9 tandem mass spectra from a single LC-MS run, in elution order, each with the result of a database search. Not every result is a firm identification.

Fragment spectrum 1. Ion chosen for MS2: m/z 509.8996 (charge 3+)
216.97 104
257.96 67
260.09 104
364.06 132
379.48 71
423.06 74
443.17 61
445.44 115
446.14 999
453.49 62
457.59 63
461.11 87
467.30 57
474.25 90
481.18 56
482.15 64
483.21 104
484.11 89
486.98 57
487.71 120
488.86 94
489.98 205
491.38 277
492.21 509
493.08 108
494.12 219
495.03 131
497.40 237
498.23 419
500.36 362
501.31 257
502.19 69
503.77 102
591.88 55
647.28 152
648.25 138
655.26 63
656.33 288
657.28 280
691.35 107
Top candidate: unknown

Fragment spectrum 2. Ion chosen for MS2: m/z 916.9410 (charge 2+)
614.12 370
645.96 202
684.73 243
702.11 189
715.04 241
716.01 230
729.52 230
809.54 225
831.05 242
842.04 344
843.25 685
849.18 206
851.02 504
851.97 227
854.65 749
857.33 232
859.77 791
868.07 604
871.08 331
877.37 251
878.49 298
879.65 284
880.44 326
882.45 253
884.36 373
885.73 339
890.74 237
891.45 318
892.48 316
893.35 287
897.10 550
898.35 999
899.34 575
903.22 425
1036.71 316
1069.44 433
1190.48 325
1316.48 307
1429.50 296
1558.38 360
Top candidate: DQMAATEQDKTPLQ[Deamidated]QK (uncertain, 60%) / DQMAATEQDKTPLQQ[Deamidated]K (outside chance, 35%)
Identified fragments for the leading candidate: y5 at 614.12, y6 at 715.04, y7 at 843.25, y11 at 1316.48, y15^2+ at 859.77, b13 at 1429.50, b14 at 1558.38, b8-18 at 857.33

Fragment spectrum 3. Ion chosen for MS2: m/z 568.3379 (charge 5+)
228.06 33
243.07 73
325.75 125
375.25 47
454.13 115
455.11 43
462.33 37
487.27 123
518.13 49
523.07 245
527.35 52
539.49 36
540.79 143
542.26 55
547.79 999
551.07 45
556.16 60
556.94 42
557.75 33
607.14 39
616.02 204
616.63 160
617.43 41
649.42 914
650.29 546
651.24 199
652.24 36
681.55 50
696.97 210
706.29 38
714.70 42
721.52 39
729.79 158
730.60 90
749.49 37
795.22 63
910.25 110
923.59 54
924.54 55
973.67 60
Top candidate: IEPPPKVPEPPKKPVPEEVVPVPIPK isolated at M+1 (uncertain, 40%) / another sequence or form (uncertain, 60%)
Identified fragments: y4 at 454.13, y6^2+ at 325.75, y7 at 749.49, y7^2+ at 375.25, b2 at 243.07, b19^3+ at 696.97, b20^3+ at 729.79, y4 isotope at 455.11

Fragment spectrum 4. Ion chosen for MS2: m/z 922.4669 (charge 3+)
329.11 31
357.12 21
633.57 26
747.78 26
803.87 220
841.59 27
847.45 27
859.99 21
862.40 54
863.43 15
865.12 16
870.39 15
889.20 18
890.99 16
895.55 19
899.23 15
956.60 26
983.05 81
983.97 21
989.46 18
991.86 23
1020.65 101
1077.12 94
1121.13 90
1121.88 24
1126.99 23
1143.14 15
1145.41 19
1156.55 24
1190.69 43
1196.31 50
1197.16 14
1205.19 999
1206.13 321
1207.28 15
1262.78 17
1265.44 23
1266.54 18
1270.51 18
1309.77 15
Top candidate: VSGLPAPDVSWYLN[Deamidated]GRPVQSDELHK (favoured, 65%) / VSGLPAPDVSWYLNGRPVQ[Deamidated]SDELHK (outside chance, 15%) / another sequence or form (outside chance, 20%)
Identified fragments for the leading candidate: y11^2+ at 633.57, y20^2+ at 1156.55, y21^2+ at 1205.19, y21^3+ at 803.87, y22^3+ at 841.59, b4 at 357.12, y10-18 at 1190.69, y16-18^2+ at 956.60, y21-18^2+ at 1196.31

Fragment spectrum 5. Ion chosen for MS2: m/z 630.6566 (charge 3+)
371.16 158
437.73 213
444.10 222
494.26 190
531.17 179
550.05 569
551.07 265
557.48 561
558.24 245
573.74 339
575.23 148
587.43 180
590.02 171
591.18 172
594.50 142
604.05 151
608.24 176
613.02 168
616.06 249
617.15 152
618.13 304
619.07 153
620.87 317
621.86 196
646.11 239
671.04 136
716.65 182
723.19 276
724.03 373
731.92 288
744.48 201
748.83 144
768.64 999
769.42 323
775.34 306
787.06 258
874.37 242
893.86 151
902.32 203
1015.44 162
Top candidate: AEINEMTIIVEDSPLSK isolated at M+1 (secure, 99%)
Formula: C81H137N19O30S | Explained intensity: 28% | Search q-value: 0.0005
Identified fragments: y4 at 444.10, y5 at 531.17, y6 at 646.11, y7 at 775.34, y8 at 874.37, y8^2+ at 437.73, y9^2+ at 494.26, b8 at 902.32, b9 at 1015.44, b13^2+ at 723.19, b10^2+ or b5 at 557.48

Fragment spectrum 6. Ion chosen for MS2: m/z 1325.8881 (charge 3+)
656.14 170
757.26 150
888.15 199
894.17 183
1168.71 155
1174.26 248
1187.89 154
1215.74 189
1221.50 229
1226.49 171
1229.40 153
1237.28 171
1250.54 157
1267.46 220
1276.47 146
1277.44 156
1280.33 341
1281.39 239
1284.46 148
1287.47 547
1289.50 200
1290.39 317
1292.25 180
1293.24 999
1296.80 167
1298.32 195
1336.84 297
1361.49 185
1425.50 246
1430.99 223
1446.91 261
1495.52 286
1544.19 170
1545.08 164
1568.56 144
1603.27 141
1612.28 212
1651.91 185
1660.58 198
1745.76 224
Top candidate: IDEPNT[Phospho]PYHNMIGDDEDAYSDSEGNEVMTPDILAK (outside chance, 30%) / IDEPNTPYHNMIGDDEDAYS[Phospho]DSEGNEVMTPDILAK (outside chance, 25%) / IDEPNTPYHNMIGDDEDAYSDS[Phospho]EGNEVMTPDILAK (outside chance, 10%) / another sequence or form (outside chance, 35%)
Identified fragments for the leading candidate: y7 at 757.26, y12 at 1287.47, b21^2+ at 1237.28, b22^2+ at 1280.33, b25^2+ at 1430.99, b21-98^2+ at 1187.89, b29-18^2+ at 1651.91, b27-98^2+ or b26^2+ at 1495.52, p-98^3+ at 1293.24

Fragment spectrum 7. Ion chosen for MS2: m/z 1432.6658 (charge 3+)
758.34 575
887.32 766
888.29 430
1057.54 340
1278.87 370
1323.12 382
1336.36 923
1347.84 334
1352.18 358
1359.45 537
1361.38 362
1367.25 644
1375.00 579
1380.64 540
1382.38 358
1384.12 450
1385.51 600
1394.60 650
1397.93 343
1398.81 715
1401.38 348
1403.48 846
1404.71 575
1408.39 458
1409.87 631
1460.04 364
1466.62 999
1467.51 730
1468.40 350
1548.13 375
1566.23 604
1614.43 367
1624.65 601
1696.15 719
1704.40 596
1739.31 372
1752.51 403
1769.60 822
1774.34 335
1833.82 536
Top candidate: EMQ[Deamidated]ENDASMQNVVFDYLHATAFQGTPLAQAVEGPSENVR isolated at M+1 (uncertain, 55%) / EMQENDASMQNVVFDYLHATAFQGTPLAQ[Deamidated]AVEGPSENVR isolated at M+1 (outside chance, 30%) / another sequence or form (outside chance, 15%)
Identified fragments for the leading candidate: y7 at 758.34, y8 at 887.32, y10 at 1057.54, y14 at 1466.62, y24^2+ at 1278.87, y26^2+ at 1409.87, y29^2+ at 1566.23, y33^2+ at 1774.34, b32^2+ at 1769.60, y25^2+ or b23^2+ at 1336.36, y16 or b14 at 1624.65, y8 isotope at 888.29, y14 isotope at 1467.51

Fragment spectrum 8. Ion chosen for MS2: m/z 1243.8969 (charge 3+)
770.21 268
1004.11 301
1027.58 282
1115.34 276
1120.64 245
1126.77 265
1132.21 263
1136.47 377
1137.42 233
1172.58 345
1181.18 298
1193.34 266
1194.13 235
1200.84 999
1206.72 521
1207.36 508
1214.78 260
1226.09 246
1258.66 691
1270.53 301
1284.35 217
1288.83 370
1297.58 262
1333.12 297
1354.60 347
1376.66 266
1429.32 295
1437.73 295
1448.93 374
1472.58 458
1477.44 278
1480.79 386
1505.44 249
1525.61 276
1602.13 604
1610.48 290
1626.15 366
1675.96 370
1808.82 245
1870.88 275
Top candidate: FM[Oxidation]LN[Deamidated]GALTIGTMDGANVEMAEEAGEENFFIFGMR (uncertain, 40%) / another sequence or form (uncertain, 60%)
Identified fragments: y6 at 770.21, y14 at 1675.96, y17^2+ at 1004.11, y23^2+ at 1297.58, y25^2+ at 1376.66, b11 at 1136.47, b28^2+ at 1480.79, b30^2+ at 1610.48, b11 isotope at 1137.42

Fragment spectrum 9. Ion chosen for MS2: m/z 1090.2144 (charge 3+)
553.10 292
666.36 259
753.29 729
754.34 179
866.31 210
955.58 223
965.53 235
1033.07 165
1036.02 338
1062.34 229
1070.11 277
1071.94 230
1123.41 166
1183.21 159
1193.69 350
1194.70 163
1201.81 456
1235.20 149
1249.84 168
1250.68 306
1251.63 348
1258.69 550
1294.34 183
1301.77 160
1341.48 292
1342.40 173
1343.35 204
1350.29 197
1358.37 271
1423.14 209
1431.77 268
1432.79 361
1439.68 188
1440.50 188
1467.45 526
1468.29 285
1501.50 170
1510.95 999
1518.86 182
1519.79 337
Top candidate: M[Oxidation]TQIMFETFNVPAMYVAIQAVLSLYASGR isolated at M+1 (probable, 90%)
Formula: C148H231N35O42S3 | Explained intensity: 39%
Identified fragments: y5 at 553.10, y6 at 666.36, y7 at 753.29, y8 at 866.31, y9 at 965.53, y18^2+ at 955.58, y20^2+ at 1062.34, y23^2+ at 1250.68, b21^2+ at 1201.81, b23^2+ at 1301.77, b25^2+ at 1439.68, b27^2+ at 1518.86, b11-17 at 1341.48, b11 or b24^2+ at 1358.37, y7 isotope at 754.34, b11-17 isotope at 1342.40

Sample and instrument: Enzymatic digestion was performed using trypsin. Which fragmentation method? CID. Fragments were measured at unit resolution, so match them within 0.5 m/z.